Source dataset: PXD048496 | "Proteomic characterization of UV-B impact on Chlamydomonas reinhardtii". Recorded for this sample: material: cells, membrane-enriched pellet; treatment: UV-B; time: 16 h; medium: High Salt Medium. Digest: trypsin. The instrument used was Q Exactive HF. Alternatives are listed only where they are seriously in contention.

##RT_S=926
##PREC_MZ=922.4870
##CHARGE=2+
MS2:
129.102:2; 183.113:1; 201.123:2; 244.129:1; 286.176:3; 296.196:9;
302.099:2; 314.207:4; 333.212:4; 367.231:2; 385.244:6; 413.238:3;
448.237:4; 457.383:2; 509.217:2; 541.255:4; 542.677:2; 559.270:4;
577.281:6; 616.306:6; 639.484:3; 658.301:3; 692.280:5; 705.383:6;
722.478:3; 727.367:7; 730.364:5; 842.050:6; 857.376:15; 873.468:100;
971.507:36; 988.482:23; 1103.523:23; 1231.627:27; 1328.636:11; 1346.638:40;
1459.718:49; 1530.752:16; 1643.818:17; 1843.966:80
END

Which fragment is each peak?
y3 (333.212); y4 (448.237); y5 (577.281); y6 (705.383); y8 (873.468); y9 (988.482); y10 (1103.523); y11 (1231.627); y11²⁺ (616.306); y12 (1346.638); y13 (1459.718); y13²⁺ (730.364); y14 (1530.752); y15 (1643.818); b2 (201.123); b3 (314.207); b4 (385.244); b9 (971.507); y1-H2O (129.102); y5-H2O (559.270); y12-H2O (1328.636); b2-H2O (183.113); b3-H2O (296.196); b4-H2O (367.231); p (1843.966); int(DK) (244.129); int(TLA) (286.176); int(LALD) (413.238)

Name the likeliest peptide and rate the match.
VTLALDKDDPAKEDSVK
Est. probability: 0.99
Could also be: none in contention

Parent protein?
Uncharacterized protein (CHLRE_05g243800v5, A8I5A0), residues 91 to 107.

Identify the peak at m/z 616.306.
The peak at m/z 616.306 comes from y11²⁺, that is, the last 11 residues (KDDPAKEDSVK), charge 2+.

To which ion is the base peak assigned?
For m/z 873.468, the assignment is y8: the last 8 residues (PAKEDSVK), charge 1+.